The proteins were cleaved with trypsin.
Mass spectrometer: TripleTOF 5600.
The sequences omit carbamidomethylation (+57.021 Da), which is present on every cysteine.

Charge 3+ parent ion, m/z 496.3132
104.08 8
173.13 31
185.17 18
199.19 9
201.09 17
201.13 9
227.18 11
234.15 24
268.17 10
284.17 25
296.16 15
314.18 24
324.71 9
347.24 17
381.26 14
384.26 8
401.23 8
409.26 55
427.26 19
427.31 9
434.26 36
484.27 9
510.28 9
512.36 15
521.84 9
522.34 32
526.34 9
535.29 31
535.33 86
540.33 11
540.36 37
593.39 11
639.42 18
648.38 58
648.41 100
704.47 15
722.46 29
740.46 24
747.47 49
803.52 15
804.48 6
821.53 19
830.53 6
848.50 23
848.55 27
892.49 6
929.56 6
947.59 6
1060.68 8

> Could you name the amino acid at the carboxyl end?
Lysine, K.

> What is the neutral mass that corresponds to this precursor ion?
1485.918 Da; that is (m/z − 1.00728) times 3.

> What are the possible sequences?
EALLLVTVLTSLSK, very strong

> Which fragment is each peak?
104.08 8 ?
173.13 31 ?
185.17 18 ?
199.19 9 ?
201.09 17 b2
201.13 9 ?
227.18 11 ?
234.15 24 ?
268.17 10 ?
284.17 25 ?
296.16 15 b3-H2O
314.18 24 ?
324.71 9 ?
347.24 17 y3
381.26 14 ?
384.26 8 ?
401.23 8 ?
409.26 55 ?
427.26 19 b4
427.31 9 ?
434.26 36 y4
484.27 9 ?
510.28 9 ?
512.36 15 ?
521.84 9 y10-H2O^2
522.34 32 ?
526.34 9 ?
535.29 31 ?
535.33 86 ?
540.33 11 b5
540.36 37 ?
593.39 11 ?
639.42 18 b6
648.38 58 y6
648.41 100 ?
704.47 15 ?
722.46 29 b7-H2O
740.46 24 b7
747.47 49 y7
803.52 15 ?
804.48 6 ?
821.53 19 b8-H2O
830.53 6 ?
848.50 23 y8
848.55 27 ?
892.49 6 ?
929.56 6 y9-H2O
947.59 6 y9
1060.68 8 y10

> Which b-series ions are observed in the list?
b2, b4, b5, b6 and b7.

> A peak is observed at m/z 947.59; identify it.
The signal at m/z 947.59 corresponds to y9, namely the last 9 residues (VTVLTSLSK), charge 1+.

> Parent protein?
Fanconi anemia group I protein (FANCI, Q9NVI1), residues 981 to 994.

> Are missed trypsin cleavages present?
None.